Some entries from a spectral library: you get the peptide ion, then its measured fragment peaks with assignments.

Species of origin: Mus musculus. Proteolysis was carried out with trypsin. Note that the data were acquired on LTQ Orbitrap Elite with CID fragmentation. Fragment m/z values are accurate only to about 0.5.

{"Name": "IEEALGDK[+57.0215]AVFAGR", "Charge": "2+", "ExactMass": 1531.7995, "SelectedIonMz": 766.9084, "ms2": [[243.2, 57, "b2"], [303.2, 53, "y3"], [330.0, 69], [372.2, 78, "b3"], [443.2, 154, "b4"], [444.2, 56, "b4 M+1"], [450.2, 480, "y4"], [451.2, 80, "y4 M+1"], [489.3, 73, "y9 2+"], [500.2, 57], [528.4, 85, "a5"], [546.0, 197, "y10 2+"], [549.3, 169, "y5"], [550.5, 85], [556.3, 101, "b5"], [581.5, 357, "y11 2+"], [620.3, 240, "y6"], [621.4, 111, "y6 M+1"], [637.1, 242], [646.1, 592, "y12 2+"], [700.3, 54, "a7"], [702.0, 116], [710.1, 56], [711.0, 261], [713.4, 55], [714.5, 98], [718.4, 65], [725.2, 60], [726.2, 75], [728.3, 127, "b7"], [732.2, 75], [737.9, 193], [738.6, 78], [741.1, 77], [744.9, 302], [745.9, 106], [746.6, 455], [748.7, 157], [749.5, 225], [751.6, 88], [754.9, 185], [756.6, 72], [757.7, 142, "parent-H2O 2+"], [758.5, 88], [805.5, 385, "y7"], [806.5, 180, "y7 M+1"], [920.5, 213, "y8"], [921.5, 132, "y8 M+1"], [922.6, 56], [966.4, 72, "b9-H2O"], [967.4, 65], [977.5, 999, "y9"], [978.5, 533, "y9 M+1"], [979.6, 123], [984.4, 126, "b9"], [985.8, 137], [1083.6, 231, "b10"], [1084.5, 130, "b10 M+1"], [1090.6, 224, "y10"], [1091.6, 116, "y10 M+1"], [1161.6, 92, "y11"], [1230.6, 69, "b11"], [1291.7, 51], [1301.7, 63, "b12"]]}
Chance of being right: 90%